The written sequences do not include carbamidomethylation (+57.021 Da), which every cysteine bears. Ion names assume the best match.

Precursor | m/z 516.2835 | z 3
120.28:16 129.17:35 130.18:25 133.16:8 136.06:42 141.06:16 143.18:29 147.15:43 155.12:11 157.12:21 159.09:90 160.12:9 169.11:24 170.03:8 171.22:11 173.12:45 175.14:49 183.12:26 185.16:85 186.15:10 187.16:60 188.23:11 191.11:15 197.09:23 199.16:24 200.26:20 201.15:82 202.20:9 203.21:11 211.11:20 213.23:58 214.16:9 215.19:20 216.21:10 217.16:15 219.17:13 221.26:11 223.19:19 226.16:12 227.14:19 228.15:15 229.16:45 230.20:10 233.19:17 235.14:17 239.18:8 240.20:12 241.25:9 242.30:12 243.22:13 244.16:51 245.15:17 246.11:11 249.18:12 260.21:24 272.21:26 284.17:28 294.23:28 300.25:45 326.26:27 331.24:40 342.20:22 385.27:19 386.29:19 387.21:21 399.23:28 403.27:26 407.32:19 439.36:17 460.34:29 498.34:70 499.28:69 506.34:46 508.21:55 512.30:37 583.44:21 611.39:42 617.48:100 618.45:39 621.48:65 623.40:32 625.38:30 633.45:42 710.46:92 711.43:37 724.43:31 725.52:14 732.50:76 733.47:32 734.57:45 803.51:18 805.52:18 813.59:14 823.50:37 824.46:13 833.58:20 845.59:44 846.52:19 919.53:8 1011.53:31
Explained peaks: 129.17 y1-H2O; 136.06 immonium Y; 147.15 y1; 197.09 b2; 226.16 y2-H2O; 227.14 y2-NH3; 244.16 y2; 331.24 y3; 460.34 y4; 498.34 b5; 611.39 b6; 623.40 y5; 710.46 y6; 711.43 y6 isotope; 724.43 b7 or y13++; 823.50 y7; 824.46 y7 isotope
Peptide call: VPVSDLLLSYESPK, confident, 99%
Molecular formula: C71H115N15O23
Precursor mass error: -0.2 ppm
Cleavages seen: 10 of 13
Protein's organism: Homo sapiens
Precursor neutral mass: 1545.829 Da

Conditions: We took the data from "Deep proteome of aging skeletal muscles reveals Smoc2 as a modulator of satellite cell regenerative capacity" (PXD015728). The sample was taken from Homo sapiens. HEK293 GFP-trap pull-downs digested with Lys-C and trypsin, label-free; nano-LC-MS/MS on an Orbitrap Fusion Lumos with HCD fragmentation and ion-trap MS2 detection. Enzymatic digestion was performed using trypsin. Instrument = Orbitrap Fusion Lumos. Fragment tolerance: 0.5 m/z.